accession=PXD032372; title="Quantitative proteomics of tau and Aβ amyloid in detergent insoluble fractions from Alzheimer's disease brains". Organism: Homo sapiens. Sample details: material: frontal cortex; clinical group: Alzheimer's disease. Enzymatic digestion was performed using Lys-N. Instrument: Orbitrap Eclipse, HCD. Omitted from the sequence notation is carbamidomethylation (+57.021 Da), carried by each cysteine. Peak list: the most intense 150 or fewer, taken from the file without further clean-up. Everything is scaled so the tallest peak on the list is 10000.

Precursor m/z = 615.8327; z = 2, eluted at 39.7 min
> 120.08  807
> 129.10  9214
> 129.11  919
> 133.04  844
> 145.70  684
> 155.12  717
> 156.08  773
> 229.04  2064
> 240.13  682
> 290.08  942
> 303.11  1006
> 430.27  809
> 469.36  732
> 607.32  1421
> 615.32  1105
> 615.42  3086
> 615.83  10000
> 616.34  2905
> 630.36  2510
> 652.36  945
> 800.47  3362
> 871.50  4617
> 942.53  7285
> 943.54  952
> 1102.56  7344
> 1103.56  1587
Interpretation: KCAAGLAELAAR
Estimated confidence: 0.99
Other candidates: none in contention
Modified residues: only the fixed ones
Mass error: -3.4 ppm
Explained intensity: 68%
Cleavages seen: 6 of 11
Residues whose order the peaks leave open: G5-L6, A7-E8, L9-R12
Fragment annotation: prec^2 615.83; y11 1102.56; y10 942.53; y9 871.50; y8 800.47; prec^2 M+1 616.34; y6 630.36; y11 M+1 1103.56; prec-17^2 607.32; internal CAA 303.11; y10 M+1 943.54; immonium R 129.11; immonium C(cam) 133.04; y4 430.27